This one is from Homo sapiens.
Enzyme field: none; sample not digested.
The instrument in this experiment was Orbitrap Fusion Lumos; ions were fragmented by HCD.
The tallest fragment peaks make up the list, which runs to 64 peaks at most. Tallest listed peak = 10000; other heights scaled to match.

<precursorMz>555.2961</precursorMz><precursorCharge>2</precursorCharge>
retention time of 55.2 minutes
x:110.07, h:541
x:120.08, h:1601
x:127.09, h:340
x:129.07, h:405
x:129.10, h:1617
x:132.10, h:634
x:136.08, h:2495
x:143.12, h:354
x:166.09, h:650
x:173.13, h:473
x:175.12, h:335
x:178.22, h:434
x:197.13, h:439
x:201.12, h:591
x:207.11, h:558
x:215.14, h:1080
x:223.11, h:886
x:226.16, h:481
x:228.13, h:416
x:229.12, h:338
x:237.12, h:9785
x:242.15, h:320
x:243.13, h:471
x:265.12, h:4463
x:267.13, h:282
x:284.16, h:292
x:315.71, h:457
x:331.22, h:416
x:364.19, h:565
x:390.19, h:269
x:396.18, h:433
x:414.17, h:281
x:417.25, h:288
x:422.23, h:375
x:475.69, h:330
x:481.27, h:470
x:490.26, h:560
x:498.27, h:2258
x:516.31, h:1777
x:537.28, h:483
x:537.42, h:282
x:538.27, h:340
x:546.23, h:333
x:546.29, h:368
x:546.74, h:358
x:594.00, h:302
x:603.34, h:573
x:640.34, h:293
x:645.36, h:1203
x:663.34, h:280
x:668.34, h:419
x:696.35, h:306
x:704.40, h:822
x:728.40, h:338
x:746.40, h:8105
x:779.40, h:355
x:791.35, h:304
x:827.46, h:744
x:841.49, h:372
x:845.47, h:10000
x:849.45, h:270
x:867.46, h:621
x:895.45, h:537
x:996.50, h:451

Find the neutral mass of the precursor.
Computed: 1108.578 Da. Method: (m/z − 1.00728) × 2.

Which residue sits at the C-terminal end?
Leucine or isoleucine, i.e. L/I.

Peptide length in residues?
Residues: 9.

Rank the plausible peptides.
TYVTEVREL (0.99)

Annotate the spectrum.
132.10 y1 +L, 417.25 y3 +RE, 516.31 y4 +V, 645.36 y5 +E, 746.40 y6 +T, 845.47 y7 +V, 265.12 b2 +TY, 364.19 b3 +V, 849.45 b7, 243.13 y2-H2O, 728.40 y6-H2O, 827.46 y7-H2O, 237.12 a2, 546.29 p-H2O++, 173.13 int(VT-CO), 201.12 int(VT), 229.12 int(EV), 136.08 immonium Y